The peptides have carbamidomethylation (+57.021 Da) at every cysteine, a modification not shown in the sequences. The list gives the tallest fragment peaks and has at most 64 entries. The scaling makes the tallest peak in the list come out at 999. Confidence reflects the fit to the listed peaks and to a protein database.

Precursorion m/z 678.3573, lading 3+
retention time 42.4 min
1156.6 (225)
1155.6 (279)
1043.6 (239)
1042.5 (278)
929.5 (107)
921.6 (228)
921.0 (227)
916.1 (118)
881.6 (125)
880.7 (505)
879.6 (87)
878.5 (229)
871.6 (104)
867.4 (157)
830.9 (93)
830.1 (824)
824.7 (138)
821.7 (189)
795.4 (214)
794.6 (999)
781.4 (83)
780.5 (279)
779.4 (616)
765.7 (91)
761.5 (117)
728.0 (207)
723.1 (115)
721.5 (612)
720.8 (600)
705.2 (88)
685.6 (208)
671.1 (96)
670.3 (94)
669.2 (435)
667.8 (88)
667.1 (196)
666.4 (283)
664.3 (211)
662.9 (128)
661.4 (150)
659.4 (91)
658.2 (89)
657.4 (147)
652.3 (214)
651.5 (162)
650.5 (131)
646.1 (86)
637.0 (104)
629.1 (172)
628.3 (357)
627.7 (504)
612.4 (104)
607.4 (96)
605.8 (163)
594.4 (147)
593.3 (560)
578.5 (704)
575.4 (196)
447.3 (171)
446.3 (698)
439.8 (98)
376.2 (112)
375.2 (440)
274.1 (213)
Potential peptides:
1. LANGETLDDILVDAFATVR 99%
Mass error: +1.2 ppm
Intensity explained: 61%
Source protein: Protein translocase subunit SecA (secA, A0ABT5UN56)
Taxon: Eubacterium limosum
Order not fixed by the main ion series: L1-L7, D8-I10, V18-R19
Annotation: [(274.1, "y2+"), (375.2, "y3+"), (376.2, "y3+ iso1"), (439.8, "y8++"), (446.3, "y4+"), (447.3, "y4+ iso1"), (575.4, "y5-H2O+"), (578.5, "b11++"), (593.3, "y5+"), (594.4, "y5+ iso1"), (627.7, "b12++"), (664.3, "y6+"), (667.8, "y12++"), (685.6, "b13++"), (720.8, "b14++"), (779.4, "y7+"), (780.5, "y7+ iso1"), (794.6, "b15++"), (830.1, "b16++"), (871.6, "b17-H2O++"), (878.5, "y8+"), (879.6, "y8+ iso1"), (880.7, "b17++"), (921.0, "b18-H2O++"), (1042.5, "b10+"), (1155.6, "b11+"), (1156.6, "b11+ iso1")]

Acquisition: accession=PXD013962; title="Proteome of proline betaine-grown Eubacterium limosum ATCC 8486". Taxon: Eubacterium limosum. Conditions of this sample: strain: ATCC 8486; material: cells; medium: defined medium with 50 mM proline betaine; treatment: growth substrate proline betaine. The digesting enzyme was trypsin. Instrument = Orbitrap Fusion. Low-resolution MS/MS; allow 0.5 m/z on fragment masses.